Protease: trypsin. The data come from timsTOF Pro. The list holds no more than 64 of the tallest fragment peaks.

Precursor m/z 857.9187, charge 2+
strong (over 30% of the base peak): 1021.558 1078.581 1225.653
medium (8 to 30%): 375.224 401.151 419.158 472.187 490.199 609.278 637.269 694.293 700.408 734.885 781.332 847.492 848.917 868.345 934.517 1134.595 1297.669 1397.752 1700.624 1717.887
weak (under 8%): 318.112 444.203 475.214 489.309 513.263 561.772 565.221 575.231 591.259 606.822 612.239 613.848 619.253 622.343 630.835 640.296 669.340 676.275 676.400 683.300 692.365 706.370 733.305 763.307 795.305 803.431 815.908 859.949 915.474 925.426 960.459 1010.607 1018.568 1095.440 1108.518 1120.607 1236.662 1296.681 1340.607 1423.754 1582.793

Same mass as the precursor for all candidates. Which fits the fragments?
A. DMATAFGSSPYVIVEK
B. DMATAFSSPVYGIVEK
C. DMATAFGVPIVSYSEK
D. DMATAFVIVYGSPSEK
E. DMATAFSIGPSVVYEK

DMATAFGSSPYVIVEK, option A. Matched fragment ions of the b and y series: 17 for A, 11 for B, 11 for C, 9 for D and 9 for E.

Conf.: near certain, 99%
Labelled peaks: 318.112 [b3+], 375.224 [y3+], 401.151 [b4-H2O+], 419.158 [b4+], 472.187 [b5-H2O+], 490.199 [b5+], 619.253 [b6-H2O+], 637.269 [b6+], 676.275 [b7-H2O+], 694.293 [b7+], 734.885 [y14++], 763.307 [b8-H2O+], 781.332 [b8+], 847.492 [y7+], 848.917 [precursor-H2O++], 868.345 [b9+], 934.517 [y8+], 1021.558 [y9+], 1078.581 [y10+], 1225.653 [y11+], 1296.681 [y12+], 1340.607 [b13+], 1397.752 [y13+], 1582.793 [y15-NH3+]